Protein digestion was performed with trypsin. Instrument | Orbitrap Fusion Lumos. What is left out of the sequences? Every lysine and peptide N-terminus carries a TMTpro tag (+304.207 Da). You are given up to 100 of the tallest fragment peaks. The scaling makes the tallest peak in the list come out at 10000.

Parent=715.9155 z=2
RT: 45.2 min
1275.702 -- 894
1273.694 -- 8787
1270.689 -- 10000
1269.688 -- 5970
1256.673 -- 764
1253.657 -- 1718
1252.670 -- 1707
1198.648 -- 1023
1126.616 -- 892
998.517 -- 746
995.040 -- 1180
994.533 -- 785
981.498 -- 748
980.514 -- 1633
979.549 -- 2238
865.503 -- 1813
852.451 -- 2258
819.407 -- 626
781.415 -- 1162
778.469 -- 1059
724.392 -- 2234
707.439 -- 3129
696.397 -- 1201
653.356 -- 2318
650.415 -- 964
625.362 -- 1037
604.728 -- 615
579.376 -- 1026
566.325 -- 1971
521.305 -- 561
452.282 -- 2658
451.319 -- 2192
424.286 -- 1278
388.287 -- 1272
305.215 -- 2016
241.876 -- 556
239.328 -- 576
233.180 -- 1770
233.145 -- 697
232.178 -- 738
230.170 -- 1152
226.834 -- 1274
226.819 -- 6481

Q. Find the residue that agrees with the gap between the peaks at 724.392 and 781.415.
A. The peaks are 57.023 apart, matching glycine (G) with residue mass 57.021.

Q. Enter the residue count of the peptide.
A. The peptide is 8 residues long.

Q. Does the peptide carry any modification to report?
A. Negative.

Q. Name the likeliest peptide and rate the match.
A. {"FNSAGAQK": "99%"}

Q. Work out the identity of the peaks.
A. tag ion at 305.215, a1 at 424.286, y1 at 451.319, b1 at 452.282, b2 at 566.325, y2 at 579.376, a3 at 625.362, y3 at 650.415, b3 at 653.356, a4 at 696.397, y4 at 707.439, b4 at 724.392, y5 at 778.469, b5 at 781.415, b6 at 852.451, y6 at 865.503, y7 at 979.549, b7 at 980.514